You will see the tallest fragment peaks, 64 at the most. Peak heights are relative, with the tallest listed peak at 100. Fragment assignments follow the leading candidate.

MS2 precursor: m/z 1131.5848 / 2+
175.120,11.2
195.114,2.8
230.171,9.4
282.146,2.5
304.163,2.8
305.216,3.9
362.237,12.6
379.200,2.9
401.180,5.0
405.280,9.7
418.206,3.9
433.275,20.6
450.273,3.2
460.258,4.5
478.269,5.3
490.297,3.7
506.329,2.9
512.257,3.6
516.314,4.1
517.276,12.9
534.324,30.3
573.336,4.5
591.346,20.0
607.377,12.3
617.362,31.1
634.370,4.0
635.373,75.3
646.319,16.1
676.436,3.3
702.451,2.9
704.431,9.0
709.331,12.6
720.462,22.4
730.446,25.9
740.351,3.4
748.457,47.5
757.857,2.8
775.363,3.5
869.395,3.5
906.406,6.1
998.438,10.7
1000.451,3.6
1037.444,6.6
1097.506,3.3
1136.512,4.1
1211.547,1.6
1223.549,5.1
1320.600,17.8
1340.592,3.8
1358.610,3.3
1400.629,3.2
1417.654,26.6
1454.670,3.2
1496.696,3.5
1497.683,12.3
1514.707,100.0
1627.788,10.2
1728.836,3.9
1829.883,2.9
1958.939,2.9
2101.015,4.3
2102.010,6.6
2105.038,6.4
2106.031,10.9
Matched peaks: {"175.120": "y1", "195.114": "internal-PP", "282.146": "internal-PPS", "304.163": "y2", "305.216": "tag ion", "362.237": "b1", "379.200": "internal-PPPS", "401.180": "y3-NH3", "405.280": "a2", "418.206": "y3", "433.275": "b2", "478.269": "internal-PPPSV", "506.329": "a3", "512.257": "internal-PPSVM", "516.314": "b3-H2O", "517.276": "y4", "534.324": "b3", "607.377": "a4", "617.362": "b4-H2O", "635.373": "b4", "646.319": "y5", "709.331": "y12 2+", "720.462": "a5", "730.446": "b5-H2O", "748.457": "b5", "757.857": "y13 2+", "775.363": "y6", "906.406": "y7", "1037.444": "y8", "1136.512": "y9", "1223.549": "y10", "1320.600": "y11", "1400.629": "y12-NH3", "1417.654": "y12", "1496.696": "y13-H2O", "1497.683": "y13-NH3", "1514.707": "y13", "1627.788": "y14", "1728.836": "y15", "1829.883": "y16"}
Shortlist:
1. [+304.2071]-GATTLPPPSVMMEEVNER, near certain
PTMs: a TMTpro tag on the N-terminus | Molecular formula: C90[13C]7H161N23[15N]2O32S2 | Theoretical neutral mass: 2261.1356 Da | Mass error: +8.6 ppm | Bonds covered: 17 of 17 | Protein match: Flavin-containing monooxygenase 1 (Fmo1, P50285) | Measured neutral mass: 2261.155 Da

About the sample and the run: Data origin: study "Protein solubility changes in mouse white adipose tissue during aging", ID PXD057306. Origin (species): Mus musculus. The study examines how protein solubility (the insoluble proteome) changes in mouse white adipose tissue with aging. Soluble and insoluble tissue fractions were labeled with 18-plex TMT, pooled into one mix, and analyzed as a series of basic pH reverse phase fractions. The proteins were cleaved with trypsin. Fragment spectra were generated by HCD and measured on Q Exactive HF.